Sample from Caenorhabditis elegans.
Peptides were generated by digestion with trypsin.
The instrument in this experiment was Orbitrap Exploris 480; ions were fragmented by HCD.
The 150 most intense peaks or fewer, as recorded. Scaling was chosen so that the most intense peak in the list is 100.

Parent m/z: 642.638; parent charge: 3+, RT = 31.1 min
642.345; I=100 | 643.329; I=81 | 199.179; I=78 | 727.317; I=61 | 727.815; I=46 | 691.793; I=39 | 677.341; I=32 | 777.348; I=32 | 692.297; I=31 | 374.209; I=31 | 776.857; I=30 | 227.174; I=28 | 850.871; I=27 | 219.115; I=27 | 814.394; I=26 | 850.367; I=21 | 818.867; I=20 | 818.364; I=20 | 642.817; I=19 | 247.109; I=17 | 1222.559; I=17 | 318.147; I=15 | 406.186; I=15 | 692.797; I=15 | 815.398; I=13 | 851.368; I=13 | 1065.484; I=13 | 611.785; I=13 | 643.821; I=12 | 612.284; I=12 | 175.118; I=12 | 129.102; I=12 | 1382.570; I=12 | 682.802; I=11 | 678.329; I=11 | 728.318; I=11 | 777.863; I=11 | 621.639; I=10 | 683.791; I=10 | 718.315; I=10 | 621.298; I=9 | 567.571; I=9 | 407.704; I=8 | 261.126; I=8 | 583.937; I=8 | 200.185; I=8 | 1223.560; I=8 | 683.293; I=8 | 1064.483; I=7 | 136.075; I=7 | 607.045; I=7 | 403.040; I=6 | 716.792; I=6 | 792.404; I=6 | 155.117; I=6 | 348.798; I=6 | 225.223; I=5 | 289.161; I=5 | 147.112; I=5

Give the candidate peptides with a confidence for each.
LIM[+15.9949]VAC[+57.0215]GTSYHSAIAC[+57.0215]R
Confidence: high
Other contenders: none found

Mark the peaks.
175.12 y1 +R; 406.19 y3 +AC[+57.0215]; 677.34 y6 +SAI; 814.39 y7 +H; 407.70 y7++; 1064.48 y9 +SY; 1222.56 y11 +GT; 611.79 y11++; 1382.57 y12 +C[+57.0215]; 691.79 y12++; 727.32 y13++ +A; 776.86 y14++ +V; 850.37 y15++ +M[+15.9949]; 227.17 b2 +LI; 374.21 b3 +M[+15.9949]; 682.80 y12-H2O++; 683.29 y12-NH3++; 718.32 y13-H2O++; 818.36 y15-CH4SO++; 199.18 a2; 219.12 int. M[+15.9949]V-CO; 247.11 int. M[+15.9949]V; 261.13 int. IM[+15.9949]; 318.15 int. M[+15.9949]VA; 136.08 imm Y; 200.19 a2 isotope; 612.28 y11++ isotope; 683.79 y12-NH3++ isotope; 692.30 y12++ isotope; 692.80 y12++ 2nd isotope; 727.82 y13++ isotope; 728.32 y13++ 2nd isotope; 815.40 y7 isotope; 818.87 y15-CH4SO++ isotope; 850.87 y15++ isotope; 851.37 y15++ 2nd isotope; 1223.56 y11 isotope

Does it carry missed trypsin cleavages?
Count: 0.

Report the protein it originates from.
glutamine--fructose-6-phosphate transaminase (isomerizing) (gfat-1, Q19130), residues 412 to 428 (shared; other genes: 1).

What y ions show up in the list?
y1, y3, y6, y7, y9, y11, y12, y13, y14 and y15.